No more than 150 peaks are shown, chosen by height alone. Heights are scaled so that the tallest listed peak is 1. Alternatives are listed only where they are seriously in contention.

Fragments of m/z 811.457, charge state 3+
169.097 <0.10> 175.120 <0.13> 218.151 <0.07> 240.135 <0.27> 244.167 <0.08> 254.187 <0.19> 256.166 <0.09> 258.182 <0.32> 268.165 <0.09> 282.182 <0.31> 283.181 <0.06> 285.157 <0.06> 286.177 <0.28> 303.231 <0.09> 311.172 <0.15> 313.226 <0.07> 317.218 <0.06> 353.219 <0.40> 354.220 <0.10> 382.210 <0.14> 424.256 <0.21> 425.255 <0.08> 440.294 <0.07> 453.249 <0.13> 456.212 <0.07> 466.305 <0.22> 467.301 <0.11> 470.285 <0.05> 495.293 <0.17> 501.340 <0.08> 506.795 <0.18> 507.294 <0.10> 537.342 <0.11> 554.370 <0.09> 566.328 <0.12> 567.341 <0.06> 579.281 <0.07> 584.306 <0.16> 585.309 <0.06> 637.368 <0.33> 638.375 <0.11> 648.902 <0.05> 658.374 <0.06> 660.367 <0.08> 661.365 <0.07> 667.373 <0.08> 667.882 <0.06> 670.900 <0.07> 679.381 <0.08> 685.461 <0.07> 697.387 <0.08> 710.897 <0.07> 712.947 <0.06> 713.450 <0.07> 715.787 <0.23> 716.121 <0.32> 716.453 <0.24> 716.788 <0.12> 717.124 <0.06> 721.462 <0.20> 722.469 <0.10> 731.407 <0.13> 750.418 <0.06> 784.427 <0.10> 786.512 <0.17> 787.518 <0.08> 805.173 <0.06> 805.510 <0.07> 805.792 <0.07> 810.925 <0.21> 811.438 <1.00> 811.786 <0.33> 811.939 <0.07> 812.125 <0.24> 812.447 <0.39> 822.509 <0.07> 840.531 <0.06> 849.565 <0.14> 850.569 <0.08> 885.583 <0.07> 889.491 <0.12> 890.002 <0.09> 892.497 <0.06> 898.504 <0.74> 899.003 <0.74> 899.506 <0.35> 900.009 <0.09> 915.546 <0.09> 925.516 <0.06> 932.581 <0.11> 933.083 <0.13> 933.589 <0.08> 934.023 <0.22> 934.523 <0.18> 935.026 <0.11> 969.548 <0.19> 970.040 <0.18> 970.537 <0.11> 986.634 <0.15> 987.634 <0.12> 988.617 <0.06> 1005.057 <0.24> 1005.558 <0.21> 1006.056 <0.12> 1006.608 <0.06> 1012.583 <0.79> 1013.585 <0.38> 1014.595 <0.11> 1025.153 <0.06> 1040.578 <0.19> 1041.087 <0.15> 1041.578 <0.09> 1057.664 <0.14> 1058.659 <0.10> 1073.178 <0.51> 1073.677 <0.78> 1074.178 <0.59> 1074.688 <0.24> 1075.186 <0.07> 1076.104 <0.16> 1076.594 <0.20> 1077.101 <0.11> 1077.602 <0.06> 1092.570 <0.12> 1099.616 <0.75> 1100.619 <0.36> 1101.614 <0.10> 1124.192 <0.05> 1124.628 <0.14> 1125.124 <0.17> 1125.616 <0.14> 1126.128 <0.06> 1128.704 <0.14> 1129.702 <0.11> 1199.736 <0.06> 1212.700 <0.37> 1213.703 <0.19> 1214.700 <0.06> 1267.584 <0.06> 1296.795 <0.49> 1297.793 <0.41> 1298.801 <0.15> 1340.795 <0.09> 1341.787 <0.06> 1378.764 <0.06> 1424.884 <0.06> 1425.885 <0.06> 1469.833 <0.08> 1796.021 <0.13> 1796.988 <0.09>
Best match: K[+56.0262]PAAAAAPGTAEKLSPK[+56.0262]AATLAER
Posterior probability: 0.90
Chemical formula: C107H182N30O34 | Monoisotopic mass: 2431.3435 Da | Intensity explained: 49% | Backbone bonds with an ion: 16 of 23 | Source protein: Serpin H1 (SERPINH1, P50454) | Protein's organism: Homo sapiens | Measured neutral mass: 2431.349 Da | Order not shown by the fragments: P8-T10, P16-K17, A19-E23
Peak annotations: 1012.583: y9; 1099.616: y10; 898.504: y17 2+; 899.003: y17 2+ 13C; 353.219: b3; 1013.585: y9 13C; 1212.700: y11; 1100.619: y10 13C; 899.506: y17 2+ 13C2; 637.368: b7; 282.182: b2; 286.177: int(ATL); 240.135: int(PAA); 1005.057: y20 2+; 934.023: y18 2+; 424.256: b4; 1005.558: y20 2+ 13C; 969.548: y19 2+; 1213.703: y11 13C; 1040.578: y21 2+; 254.187: a2; 934.523: y18 2+ 13C; 506.795: y9 2+; 495.293: b5; 1125.124: y23 2+ 13C; 1076.104: y22 2+; 584.306: int(PGTAEK); 311.172: int(PAAA); 1041.087: y21 2+ 13C; 382.210: int(PAAAA); 1124.628: y23 2+; 453.249: int(PAAAAA); 731.407: y7; 175.120: y1; 566.328: b6; 889.491: y17-H2O 2+; 1006.056: y20 2+ 13C2; 1092.570: b12; 1014.595: y9 13C2; 935.026: y18 2+ 13C2; 467.301: a5; 638.375: b7 13C; 354.220: b3 13C; 507.294: y9 2+ 13C; 169.097: int(PA); 1101.614: y10 13C2; 1340.795: y12; 268.165: int(ATL-H2O); 900.009: y17 2+ 13C3; 256.166: int(K[+56.0262]A); 425.255: b4 13C; 660.367: y6; 1469.833: y13; 667.373: b14 2+; 661.365: y6 13C; 670.900: y12 2+; 456.212: int(PGTAE); 710.897: b15 2+; 1214.700: y11 13C2; 892.497: b10; 658.374: b14-H2O 2+; 750.418: b16-H2O 2+; 285.157: int(AAAA); 585.309: int(PGTAEK) 13C; 925.516: y18-NH3 2+

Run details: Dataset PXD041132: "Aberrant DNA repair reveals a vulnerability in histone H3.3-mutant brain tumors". Material from Homo sapiens was analysed. Conditions of this sample: strain: U2OS; material: cells (histone gel bands from total extract). Proteolysis was carried out with trypsin. These are HCD spectra acquired on Q Exactive HF.